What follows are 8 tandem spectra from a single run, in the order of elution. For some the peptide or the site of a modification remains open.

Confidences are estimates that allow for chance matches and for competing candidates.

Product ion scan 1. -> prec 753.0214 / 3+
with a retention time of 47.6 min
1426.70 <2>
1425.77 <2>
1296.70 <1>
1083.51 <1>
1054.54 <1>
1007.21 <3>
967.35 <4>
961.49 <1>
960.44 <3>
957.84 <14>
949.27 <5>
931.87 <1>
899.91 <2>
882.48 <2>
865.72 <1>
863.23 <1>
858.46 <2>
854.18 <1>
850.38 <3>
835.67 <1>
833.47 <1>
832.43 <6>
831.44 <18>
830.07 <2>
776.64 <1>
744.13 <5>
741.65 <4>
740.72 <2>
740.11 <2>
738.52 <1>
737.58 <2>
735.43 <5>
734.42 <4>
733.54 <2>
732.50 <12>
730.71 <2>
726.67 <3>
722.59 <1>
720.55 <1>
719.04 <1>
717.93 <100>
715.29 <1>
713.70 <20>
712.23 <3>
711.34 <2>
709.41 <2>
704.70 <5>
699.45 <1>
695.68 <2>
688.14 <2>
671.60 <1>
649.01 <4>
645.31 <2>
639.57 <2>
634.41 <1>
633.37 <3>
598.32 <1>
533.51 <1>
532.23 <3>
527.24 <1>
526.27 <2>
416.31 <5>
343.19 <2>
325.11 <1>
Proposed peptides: {"DKVPSAGGGIGDGGQ[Deamidated]EPTTGNWR": "tentative, 60%", "DKVPSAGGGIGDGGQEPTTGN[Deamidated]WR": "doubtful, 10%", "anything else": "doubtful, 30%"}
Too few site-determining ions to place the modification firmly.
Marked peaks for the leading candidate:
1426.70 <2> [unknown]
1425.77 <2> [unknown]
1296.70 <1> [unknown]
1083.51 <1> [unknown]
1054.54 <1> [b12]
1007.21 <3> [unknown]
967.35 <4> [unknown]
961.49 <1> [y8 isotope]
960.44 <3> [y8]
957.84 <14> [y20 2+]
949.27 <5> [unknown]
931.87 <1> [unknown]
899.91 <2> [unknown]
882.48 <2> [b10]
865.72 <1> [unknown]
863.23 <1> [unknown]
858.46 <2> [unknown]
854.18 <1> [unknown]
850.38 <3> [unknown]
835.67 <1> [unknown]
833.47 <1> [unknown]
832.43 <6> [y7 isotope]
831.44 <18> [y7]
830.07 <2> [unknown]
776.64 <1> [unknown]
744.13 <5> [unknown]
741.65 <4> [unknown]
740.72 <2> [unknown]
740.11 <2> [unknown]
738.52 <1> [unknown]
737.58 <2> [unknown]
735.43 <5> [unknown]
734.42 <4> [y6]
733.54 <2> [unknown]
732.50 <12> [unknown]
730.71 <2> [unknown]
726.67 <3> [unknown]
722.59 <1> [unknown]
720.55 <1> [unknown]
719.04 <1> [unknown]
717.93 <100> [unknown]
715.29 <1> [unknown]
713.70 <20> [b16 2+]
712.23 <3> [b8]
711.34 <2> [unknown]
709.41 <2> [unknown]
704.70 <5> [unknown]
699.45 <1> [unknown]
695.68 <2> [unknown]
688.14 <2> [unknown]
671.60 <1> [unknown]
649.01 <4> [unknown]
645.31 <2> [unknown]
639.57 <2> [unknown]
634.41 <1> [y5 isotope]
633.37 <3> [y5]
598.32 <1> [unknown]
533.51 <1> [unknown]
532.23 <3> [y4]
527.24 <1> [unknown]
526.27 <2> [unknown]
416.31 <5> [y7 2+]
343.19 <2> [unknown]
325.11 <1> [unknown]

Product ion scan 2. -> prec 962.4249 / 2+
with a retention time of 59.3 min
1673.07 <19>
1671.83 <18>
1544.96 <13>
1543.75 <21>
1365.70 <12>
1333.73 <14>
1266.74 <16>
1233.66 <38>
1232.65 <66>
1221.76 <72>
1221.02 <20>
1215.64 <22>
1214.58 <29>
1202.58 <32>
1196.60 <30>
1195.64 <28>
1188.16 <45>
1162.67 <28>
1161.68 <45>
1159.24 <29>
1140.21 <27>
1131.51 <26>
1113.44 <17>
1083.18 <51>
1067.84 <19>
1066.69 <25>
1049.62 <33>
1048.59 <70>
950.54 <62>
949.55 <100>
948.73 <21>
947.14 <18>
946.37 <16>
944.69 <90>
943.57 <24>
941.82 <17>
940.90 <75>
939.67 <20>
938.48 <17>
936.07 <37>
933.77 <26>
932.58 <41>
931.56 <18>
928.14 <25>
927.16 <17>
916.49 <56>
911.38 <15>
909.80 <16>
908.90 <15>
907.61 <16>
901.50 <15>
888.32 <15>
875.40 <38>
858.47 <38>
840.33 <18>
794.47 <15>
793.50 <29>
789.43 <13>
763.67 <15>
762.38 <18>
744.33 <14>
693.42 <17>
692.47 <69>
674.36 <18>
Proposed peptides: {"HN[Deamidated]NC[Carbamidomethyl]MAEC[Carbamidomethyl]LTPTIYAK": "tentative, 55%", "HNN[Deamidated]C[Carbamidomethyl]MAEC[Carbamidomethyl]LTPTIYAK": "doubtful, 30%", "anything else": "doubtful, 15%"}
Too few site-determining ions to place the modification firmly.
Marked peaks for the leading candidate:
1673.07 <19> [unknown]
1671.83 <18> [y14]
1544.96 <13> [unknown]
1543.75 <21> [b13]
1365.70 <12> [unknown]
1333.73 <14> [unknown]
1266.74 <16> [y11]
1233.66 <38> [b10 isotope]
1232.65 <66> [b10]
1221.76 <72> [unknown]
1221.02 <20> [unknown]
1215.64 <22> [b10-H2O isotope]
1214.58 <29> [b10-H2O]
1202.58 <32> [unknown]
1196.60 <30> [unknown]
1195.64 <28> [y10]
1188.16 <45> [unknown]
1162.67 <28> [unknown]
1161.68 <45> [unknown]
1159.24 <29> [unknown]
1140.21 <27> [unknown]
1131.51 <26> [b9]
1113.44 <17> [b9-H2O]
1083.18 <51> [unknown]
1067.84 <19> [y9 isotope]
1066.69 <25> [y9]
1049.62 <33> [unknown]
1048.59 <70> [unknown]
950.54 <62> [unknown]
949.55 <100> [unknown]
948.73 <21> [unknown]
947.14 <18> [unknown]
946.37 <16> [unknown]
944.69 <90> [unknown]
943.57 <24> [unknown]
941.82 <17> [unknown]
940.90 <75> [unknown]
939.67 <20> [unknown]
938.48 <17> [unknown]
936.07 <37> [unknown]
933.77 <26> [unknown]
932.58 <41> [unknown]
931.56 <18> [unknown]
928.14 <25> [unknown]
927.16 <17> [unknown]
916.49 <56> [unknown]
911.38 <15> [unknown]
909.80 <16> [unknown]
908.90 <15> [unknown]
907.61 <16> [unknown]
901.50 <15> [unknown]
888.32 <15> [unknown]
875.40 <38> [unknown]
858.47 <38> [b7]
840.33 <18> [b7-H2O]
794.47 <15> [y7 isotope]
793.50 <29> [y7]
789.43 <13> [unknown]
763.67 <15> [unknown]
762.38 <18> [unknown]
744.33 <14> [unknown]
693.42 <17> [y6 isotope]
692.47 <69> [y6]
674.36 <18> [unknown]

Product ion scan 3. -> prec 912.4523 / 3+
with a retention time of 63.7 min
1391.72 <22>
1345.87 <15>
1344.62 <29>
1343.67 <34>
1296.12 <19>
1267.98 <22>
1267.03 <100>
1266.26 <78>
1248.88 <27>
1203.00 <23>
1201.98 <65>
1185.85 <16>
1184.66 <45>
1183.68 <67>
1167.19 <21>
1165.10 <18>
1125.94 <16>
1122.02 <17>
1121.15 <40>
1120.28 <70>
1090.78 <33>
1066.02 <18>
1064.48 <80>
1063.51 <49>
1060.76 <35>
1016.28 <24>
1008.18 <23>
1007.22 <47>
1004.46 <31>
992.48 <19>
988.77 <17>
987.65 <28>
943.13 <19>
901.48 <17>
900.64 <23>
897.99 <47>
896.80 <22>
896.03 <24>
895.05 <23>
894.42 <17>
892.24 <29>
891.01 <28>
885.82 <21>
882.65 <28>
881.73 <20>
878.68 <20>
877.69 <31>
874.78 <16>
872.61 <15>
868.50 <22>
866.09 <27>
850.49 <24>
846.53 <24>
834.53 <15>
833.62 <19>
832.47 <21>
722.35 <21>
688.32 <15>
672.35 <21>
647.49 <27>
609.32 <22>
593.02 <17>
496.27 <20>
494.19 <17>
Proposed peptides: {"VREVFGSGTAC[Carbamidomethyl]QVC[Carbamidomethyl]PVHQILYEGK via the M+1 peak": "fairly confident, 90%"}
Calculated monoisotopic mass: 2733.3367 Da; Intensity explained: 41%; Cleavages seen: 13 of 23
Marked peaks:
1391.72 <22> [b13]
1345.87 <15> [unknown]
1344.62 <29> [y11 isotope]
1343.67 <34> [y11]
1296.12 <19> [unknown]
1267.98 <22> [unknown]
1267.03 <100> [unknown]
1266.26 <78> [b22 2+]
1248.88 <27> [unknown]
1203.00 <23> [unknown]
1201.98 <65> [b21 2+]
1185.85 <16> [unknown]
1184.66 <45> [y10 isotope]
1183.68 <67> [y10]
1167.19 <21> [unknown]
1165.10 <18> [unknown]
1125.94 <16> [y20 2+]
1122.02 <17> [unknown]
1121.15 <40> [unknown]
1120.28 <70> [b20 2+]
1090.78 <33> [unknown]
1066.02 <18> [unknown]
1064.48 <80> [unknown]
1063.51 <49> [b19 2+]
1060.76 <35> [unknown]
1016.28 <24> [unknown]
1008.18 <23> [unknown]
1007.22 <47> [b18 2+]
1004.46 <31> [b10]
992.48 <19> [unknown]
988.77 <17> [y8 isotope]
987.65 <28> [y8]
943.13 <19> [b17 2+ or y16-H2O 2+]
901.48 <17> [unknown]
900.64 <23> [unknown]
897.99 <47> [unknown]
896.80 <22> [unknown]
896.03 <24> [unknown]
895.05 <23> [unknown]
894.42 <17> [unknown]
892.24 <29> [unknown]
891.01 <28> [unknown]
885.82 <21> [unknown]
882.65 <28> [unknown]
881.73 <20> [unknown]
878.68 <20> [unknown]
877.69 <31> [unknown]
874.78 <16> [b16 2+]
872.61 <15> [unknown]
868.50 <22> [unknown]
866.09 <27> [unknown]
850.49 <24> [y7]
846.53 <24> [unknown]
834.53 <15> [unknown]
833.62 <19> [unknown]
832.47 <21> [b8]
722.35 <21> [y6]
688.32 <15> [b6]
672.35 <21> [unknown]
647.49 <27> [unknown]
609.32 <22> [y5]
593.02 <17> [unknown]
496.27 <20> [y4]
494.19 <17> [unknown]

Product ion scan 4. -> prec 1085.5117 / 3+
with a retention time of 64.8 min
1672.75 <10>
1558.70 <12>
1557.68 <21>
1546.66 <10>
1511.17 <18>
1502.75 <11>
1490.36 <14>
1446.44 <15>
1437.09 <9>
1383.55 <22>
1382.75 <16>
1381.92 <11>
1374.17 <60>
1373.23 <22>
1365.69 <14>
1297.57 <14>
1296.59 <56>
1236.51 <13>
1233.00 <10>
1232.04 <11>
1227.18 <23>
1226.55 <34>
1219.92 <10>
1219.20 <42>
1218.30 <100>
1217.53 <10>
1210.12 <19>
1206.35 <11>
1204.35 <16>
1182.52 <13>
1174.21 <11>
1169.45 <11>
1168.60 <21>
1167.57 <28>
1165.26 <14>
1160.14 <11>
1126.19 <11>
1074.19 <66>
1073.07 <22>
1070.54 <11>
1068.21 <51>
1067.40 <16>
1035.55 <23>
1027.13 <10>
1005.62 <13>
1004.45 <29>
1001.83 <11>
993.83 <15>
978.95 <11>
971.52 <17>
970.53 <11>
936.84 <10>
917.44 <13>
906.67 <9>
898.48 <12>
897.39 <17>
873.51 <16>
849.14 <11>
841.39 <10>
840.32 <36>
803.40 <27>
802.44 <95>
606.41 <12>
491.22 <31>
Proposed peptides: {"QFSANDKVYTVEKADNFEYSDPVDGSISK via the M+1 peak": "tentative, 50%", "QFSAN[Deamidated]DKVYTVEKADNFEYSDPVDGSISK": "doubtful, 30%", "Q[Deamidated]FSANDKVYTVEKADNFEYSDPVDGSISK": "doubtful, 10%", "anything else": "doubtful, 10%"}
Marked peaks for the leading candidate:
1672.75 <10> [y15]
1558.70 <12> [y14 isotope]
1557.68 <21> [y14]
1546.66 <10> [unknown]
1511.17 <18> [b27 2+]
1502.75 <11> [unknown]
1490.36 <14> [unknown]
1446.44 <15> [y26 2+]
1437.09 <9> [unknown]
1383.55 <22> [unknown]
1382.75 <16> [unknown]
1381.92 <11> [unknown]
1374.17 <60> [unknown]
1373.23 <22> [b24-H2O 2+]
1365.69 <14> [unknown]
1297.57 <14> [y12 isotope]
1296.59 <56> [y12]
1236.51 <13> [unknown]
1233.00 <10> [unknown]
1232.04 <11> [y22 2+]
1227.18 <23> [unknown]
1226.55 <34> [b21 2+]
1219.92 <10> [unknown]
1219.20 <42> [unknown]
1218.30 <100> [unknown]
1217.53 <10> [b21-H2O 2+]
1210.12 <19> [unknown]
1206.35 <11> [unknown]
1204.35 <16> [unknown]
1182.52 <13> [y21 2+]
1174.21 <11> [unknown]
1169.45 <11> [unknown]
1168.60 <21> [y11 isotope]
1167.57 <28> [y11]
1165.26 <14> [unknown]
1160.14 <11> [b20-H2O 2+]
1126.19 <11> [unknown]
1074.19 <66> [unknown]
1073.07 <22> [unknown]
1070.54 <11> [unknown]
1068.21 <51> [unknown]
1067.40 <16> [unknown]
1035.55 <23> [unknown]
1027.13 <10> [unknown]
1005.62 <13> [y10 isotope]
1004.45 <29> [y10]
1001.83 <11> [unknown]
993.83 <15> [unknown]
978.95 <11> [unknown]
971.52 <17> [unknown]
970.53 <11> [b17-H2O 2+]
936.84 <10> [unknown]
917.44 <13> [y9]
906.67 <9> [unknown]
898.48 <12> [unknown]
897.39 <17> [unknown]
873.51 <16> [unknown]
849.14 <11> [b15 2+]
841.39 <10> [unknown]
840.32 <36> [unknown]
803.40 <27> [y8 isotope]
802.44 <95> [y8]
606.41 <12> [y6]
491.22 <31> [y5]

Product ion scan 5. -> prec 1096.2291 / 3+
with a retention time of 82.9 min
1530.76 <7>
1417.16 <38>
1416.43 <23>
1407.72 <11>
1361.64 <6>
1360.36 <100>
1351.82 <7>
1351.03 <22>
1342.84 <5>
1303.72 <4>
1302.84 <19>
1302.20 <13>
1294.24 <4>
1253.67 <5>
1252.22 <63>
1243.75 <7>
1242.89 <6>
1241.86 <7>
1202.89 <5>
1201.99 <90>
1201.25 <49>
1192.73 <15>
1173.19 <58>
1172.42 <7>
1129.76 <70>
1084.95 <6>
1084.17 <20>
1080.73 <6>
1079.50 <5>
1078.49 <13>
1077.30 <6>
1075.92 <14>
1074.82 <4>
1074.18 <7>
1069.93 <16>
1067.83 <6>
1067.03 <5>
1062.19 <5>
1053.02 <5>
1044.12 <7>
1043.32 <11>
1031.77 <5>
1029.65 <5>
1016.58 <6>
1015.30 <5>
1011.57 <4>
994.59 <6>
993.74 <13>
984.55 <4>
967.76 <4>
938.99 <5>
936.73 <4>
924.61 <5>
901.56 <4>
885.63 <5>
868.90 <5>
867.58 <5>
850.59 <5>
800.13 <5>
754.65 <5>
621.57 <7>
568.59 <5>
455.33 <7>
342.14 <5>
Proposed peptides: {"IIDIIDTTGSGDVN[Deamidated]TATEVEPKDGEIIGLSGR": "tentative, 60%", "IIDIIDTTGSGDVNTATEVEPKDGEIIGLSGR via the M+1 peak": "doubtful, 10%", "anything else": "doubtful, 30%"}
The 1 Da shift has two readings: isotope or deamidation.
Marked peaks for the leading candidate:
1530.76 <7> [y30 2+]
1417.16 <38> [y28 2+]
1416.43 <23> [unknown]
1407.72 <11> [y28-H2O 2+]
1361.64 <6> [unknown]
1360.36 <100> [y27 2+]
1351.82 <7> [unknown]
1351.03 <22> [y27-H2O 2+]
1342.84 <5> [unknown]
1303.72 <4> [unknown]
1302.84 <19> [y26 2+]
1302.20 <13> [unknown]
1294.24 <4> [unknown]
1253.67 <5> [unknown]
1252.22 <63> [y25 2+]
1243.75 <7> [unknown]
1242.89 <6> [y12 isotope]
1241.86 <7> [y12]
1202.89 <5> [unknown]
1201.99 <90> [y24 2+]
1201.25 <49> [unknown]
1192.73 <15> [y24-H2O 2+]
1173.19 <58> [y23 2+]
1172.42 <7> [unknown]
1129.76 <70> [y22 2+]
1084.95 <6> [unknown]
1084.17 <20> [unknown]
1080.73 <6> [unknown]
1079.50 <5> [unknown]
1078.49 <13> [unknown]
1077.30 <6> [unknown]
1075.92 <14> [unknown]
1074.82 <4> [unknown]
1074.18 <7> [unknown]
1069.93 <16> [unknown]
1067.83 <6> [unknown]
1067.03 <5> [unknown]
1062.19 <5> [unknown]
1053.02 <5> [unknown]
1044.12 <7> [unknown]
1043.32 <11> [y20 2+]
1031.77 <5> [unknown]
1029.65 <5> [b10]
1016.58 <6> [y10]
1015.30 <5> [unknown]
1011.57 <4> [b10-H2O]
994.59 <6> [unknown]
993.74 <13> [y19 2+]
984.55 <4> [unknown]
967.76 <4> [unknown]
938.99 <5> [unknown]
936.73 <4> [y18 2+]
924.61 <5> [b9-H2O]
901.56 <4> [y9]
885.63 <5> [b8]
868.90 <5> [unknown]
867.58 <5> [b8-H2O]
850.59 <5> [y16 2+]
800.13 <5> [y15 2+]
754.65 <5> [unknown]
621.57 <7> [y12 2+]
568.59 <5> [b5]
455.33 <7> [b4]
342.14 <5> [b3]

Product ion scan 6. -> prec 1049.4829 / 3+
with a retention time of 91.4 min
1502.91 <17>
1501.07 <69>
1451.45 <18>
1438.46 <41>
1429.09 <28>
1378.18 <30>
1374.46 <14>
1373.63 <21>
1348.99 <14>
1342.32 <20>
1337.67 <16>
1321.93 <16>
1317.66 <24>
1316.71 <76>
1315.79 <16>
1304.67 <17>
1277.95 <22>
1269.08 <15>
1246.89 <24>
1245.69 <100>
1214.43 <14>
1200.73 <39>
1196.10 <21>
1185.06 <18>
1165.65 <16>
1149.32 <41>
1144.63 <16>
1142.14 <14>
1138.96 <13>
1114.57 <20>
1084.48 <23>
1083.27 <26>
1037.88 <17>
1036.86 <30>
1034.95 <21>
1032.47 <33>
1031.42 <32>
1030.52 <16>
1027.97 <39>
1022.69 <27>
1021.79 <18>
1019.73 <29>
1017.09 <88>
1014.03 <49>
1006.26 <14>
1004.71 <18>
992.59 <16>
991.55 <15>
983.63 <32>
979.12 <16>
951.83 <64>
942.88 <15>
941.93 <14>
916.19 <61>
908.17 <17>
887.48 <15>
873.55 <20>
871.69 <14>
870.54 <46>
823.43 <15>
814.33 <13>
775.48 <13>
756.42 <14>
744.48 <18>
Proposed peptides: {"[Carbamidomethyl]-LTEDEVEKLMAGQEDSNGC[Carbamidomethyl]INYEAFVK": "doubtful, 35%", "LTEDEVEK[Carbamidomethyl]LMAGQEDSNGC[Carbamidomethyl]INYEAFVK": "doubtful, 10%", "LTED[Carbamidomethyl]EVEKLMAGQEDSNGC[Carbamidomethyl]INYEAFVK": "doubtful, 5%", "LTE[Carbamidomethyl]DEVEKLMAGQEDSNGC[Carbamidomethyl]INYEAFVK": "doubtful, 5%", "anything else": "tentative, 45%"}
Too few site-determining ions to place the modification firmly.
Marked peaks for the leading candidate:
1502.91 <17> [unknown]
1501.07 <69> [b26 2+]
1451.45 <18> [b25 2+]
1438.46 <41> [y25 2+]
1429.09 <28> [unknown]
1378.18 <30> [unknown]
1374.46 <14> [unknown]
1373.63 <21> [y24 2+ or b12]
1348.99 <14> [unknown]
1342.32 <20> [b23 2+]
1337.67 <16> [unknown]
1321.93 <16> [unknown]
1317.66 <24> [b11 isotope]
1316.71 <76> [b11]
1315.79 <16> [unknown]
1304.67 <17> [unknown]
1277.95 <22> [b22 2+]
1269.08 <15> [unknown]
1246.89 <24> [unknown]
1245.69 <100> [b10]
1214.43 <14> [unknown]
1200.73 <39> [y10]
1196.10 <21> [b21 2+]
1185.06 <18> [unknown]
1165.65 <16> [unknown]
1149.32 <41> [unknown]
1144.63 <16> [unknown]
1142.14 <14> [unknown]
1138.96 <13> [unknown]
1114.57 <20> [b9]
1084.48 <23> [unknown]
1083.27 <26> [unknown]
1037.88 <17> [unknown]
1036.86 <30> [unknown]
1034.95 <21> [unknown]
1032.47 <33> [unknown]
1031.42 <32> [unknown]
1030.52 <16> [unknown]
1027.97 <39> [unknown]
1022.69 <27> [unknown]
1021.79 <18> [unknown]
1019.73 <29> [unknown]
1017.09 <88> [y18 2+]
1014.03 <49> [unknown]
1006.26 <14> [unknown]
1004.71 <18> [unknown]
992.59 <16> [unknown]
991.55 <15> [unknown]
983.63 <32> [y8]
979.12 <16> [unknown]
951.83 <64> [y17 2+]
942.88 <15> [unknown]
941.93 <14> [unknown]
916.19 <61> [y16 2+]
908.17 <17> [unknown]
887.48 <15> [y15 2+]
873.55 <20> [b7 or b15 2+]
871.69 <14> [y7 isotope]
870.54 <46> [y7]
823.43 <15> [y14 2+]
814.33 <13> [unknown]
775.48 <13> [unknown]
756.42 <14> [y6]
744.48 <18> [b6]

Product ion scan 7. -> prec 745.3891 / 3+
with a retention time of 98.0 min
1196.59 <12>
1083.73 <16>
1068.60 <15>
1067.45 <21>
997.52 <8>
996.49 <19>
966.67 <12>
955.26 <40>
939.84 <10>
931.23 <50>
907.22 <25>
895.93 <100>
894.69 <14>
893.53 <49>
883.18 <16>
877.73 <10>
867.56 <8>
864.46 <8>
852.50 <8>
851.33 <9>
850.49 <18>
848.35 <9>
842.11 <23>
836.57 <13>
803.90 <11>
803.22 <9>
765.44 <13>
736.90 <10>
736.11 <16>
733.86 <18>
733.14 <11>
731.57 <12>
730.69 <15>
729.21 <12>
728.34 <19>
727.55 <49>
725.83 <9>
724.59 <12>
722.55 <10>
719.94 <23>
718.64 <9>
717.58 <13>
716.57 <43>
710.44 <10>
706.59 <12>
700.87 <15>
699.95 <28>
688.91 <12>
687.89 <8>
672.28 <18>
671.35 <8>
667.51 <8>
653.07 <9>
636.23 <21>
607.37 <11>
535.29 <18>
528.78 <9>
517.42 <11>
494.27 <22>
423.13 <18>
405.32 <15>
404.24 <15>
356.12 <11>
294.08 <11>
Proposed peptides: {"[Carbamidomethyl]-IGQPTLLLYVDAGAETMTQR": "tentative, 40%", "anything else": "tentative, 60%"}
Marked peaks:
1196.59 <12> [unknown]
1083.73 <16> [unknown]
1068.60 <15> [unknown]
1067.45 <21> [unknown]
997.52 <8> [unknown]
996.49 <19> [unknown]
966.67 <12> [b18 2+]
955.26 <40> [unknown]
939.84 <10> [unknown]
931.23 <50> [y17-H2O 2+]
907.22 <25> [unknown]
895.93 <100> [unknown]
894.69 <14> [unknown]
893.53 <49> [b8 or y8]
883.18 <16> [unknown]
877.73 <10> [unknown]
867.56 <8> [unknown]
864.46 <8> [unknown]
852.50 <8> [unknown]
851.33 <9> [unknown]
850.49 <18> [b16 2+]
848.35 <9> [unknown]
842.11 <23> [unknown]
836.57 <13> [unknown]
803.90 <11> [unknown]
803.22 <9> [unknown]
765.44 <13> [y6]
736.90 <10> [unknown]
736.11 <16> [unknown]
733.86 <18> [unknown]
733.14 <11> [unknown]
731.57 <12> [unknown]
730.69 <15> [unknown]
729.21 <12> [unknown]
728.34 <19> [unknown]
727.55 <49> [y13 2+]
725.83 <9> [unknown]
724.59 <12> [unknown]
722.55 <10> [unknown]
719.94 <23> [unknown]
718.64 <9> [unknown]
717.58 <13> [unknown]
716.57 <43> [unknown]
710.44 <10> [unknown]
706.59 <12> [unknown]
700.87 <15> [unknown]
699.95 <28> [b13 2+]
688.91 <12> [unknown]
687.89 <8> [unknown]
672.28 <18> [unknown]
671.35 <8> [y12 2+ or b12 2+]
667.51 <8> [unknown]
653.07 <9> [unknown]
636.23 <21> [y5 or b11 2+]
607.37 <11> [unknown]
535.29 <18> [y4]
528.78 <9> [unknown]
517.42 <11> [unknown]
494.27 <22> [unknown]
423.13 <18> [unknown]
405.32 <15> [unknown]
404.24 <15> [y3]
356.12 <11> [b3]
294.08 <11> [unknown]

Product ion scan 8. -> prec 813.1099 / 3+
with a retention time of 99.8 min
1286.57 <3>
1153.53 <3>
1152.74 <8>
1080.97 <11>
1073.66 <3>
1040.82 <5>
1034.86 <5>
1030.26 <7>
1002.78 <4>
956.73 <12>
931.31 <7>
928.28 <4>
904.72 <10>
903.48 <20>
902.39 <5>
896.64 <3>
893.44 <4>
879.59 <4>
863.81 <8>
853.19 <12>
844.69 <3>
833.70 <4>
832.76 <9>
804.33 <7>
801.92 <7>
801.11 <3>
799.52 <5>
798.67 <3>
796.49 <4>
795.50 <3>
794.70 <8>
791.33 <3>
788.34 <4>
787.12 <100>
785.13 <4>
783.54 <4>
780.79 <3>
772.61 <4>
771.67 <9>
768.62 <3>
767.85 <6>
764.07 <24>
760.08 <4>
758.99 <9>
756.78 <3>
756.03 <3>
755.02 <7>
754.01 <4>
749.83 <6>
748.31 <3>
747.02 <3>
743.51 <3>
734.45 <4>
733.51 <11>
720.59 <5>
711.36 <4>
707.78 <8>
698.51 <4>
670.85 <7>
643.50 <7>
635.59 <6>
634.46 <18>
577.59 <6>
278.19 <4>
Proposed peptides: no reliable match

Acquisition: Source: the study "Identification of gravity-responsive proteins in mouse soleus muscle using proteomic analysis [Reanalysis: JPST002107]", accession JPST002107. Species of origin: Mus musculus. The enzyme used for digestion was trypsin. MS/MS on LTQ Orbitrap Elite, fragmentation by CID. Fragment tolerance: 0.5 m/z.